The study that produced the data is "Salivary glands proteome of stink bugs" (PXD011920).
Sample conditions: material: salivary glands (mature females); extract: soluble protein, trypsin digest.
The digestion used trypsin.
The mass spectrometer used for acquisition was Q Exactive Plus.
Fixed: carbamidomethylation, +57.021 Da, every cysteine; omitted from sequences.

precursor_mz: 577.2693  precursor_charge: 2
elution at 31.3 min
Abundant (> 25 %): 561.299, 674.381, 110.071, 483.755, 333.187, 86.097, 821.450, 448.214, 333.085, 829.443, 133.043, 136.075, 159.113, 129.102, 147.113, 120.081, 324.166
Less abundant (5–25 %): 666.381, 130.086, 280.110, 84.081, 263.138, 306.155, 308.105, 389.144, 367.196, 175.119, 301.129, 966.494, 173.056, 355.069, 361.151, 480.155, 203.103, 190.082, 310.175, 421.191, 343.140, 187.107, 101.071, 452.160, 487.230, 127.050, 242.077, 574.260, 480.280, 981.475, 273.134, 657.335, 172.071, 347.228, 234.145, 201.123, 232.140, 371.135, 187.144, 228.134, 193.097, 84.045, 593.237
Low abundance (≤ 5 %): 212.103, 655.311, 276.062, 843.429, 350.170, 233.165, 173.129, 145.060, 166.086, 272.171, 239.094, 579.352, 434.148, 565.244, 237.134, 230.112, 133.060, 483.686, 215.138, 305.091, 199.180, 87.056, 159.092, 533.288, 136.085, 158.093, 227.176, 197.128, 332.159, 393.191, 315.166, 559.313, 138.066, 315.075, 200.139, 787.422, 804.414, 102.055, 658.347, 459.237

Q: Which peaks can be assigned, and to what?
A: y1 +R at 175.12, y2 +G at 232.14, y3 +T at 333.19, y4 +D at 448.21, y5 +L at 561.30, y6 +I at 674.38, y7 +F at 821.45, y8 +C at 981.48, b2 +GD at 173.06, b3 +C at 333.09, b4 +F at 480.16, b5 +I at 593.24, y1-17 at 158.09, b3-18 at 315.08, a2 at 145.06, a3 at 305.09, a4 at 452.16, a5 at 565.24, internal CFI at 421.19, immonium L/I at 86.10, immonium F at 120.08, immonium C(cam) at 133.04

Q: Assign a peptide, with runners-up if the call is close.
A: GDCFILDTGR
How sure: high, 99%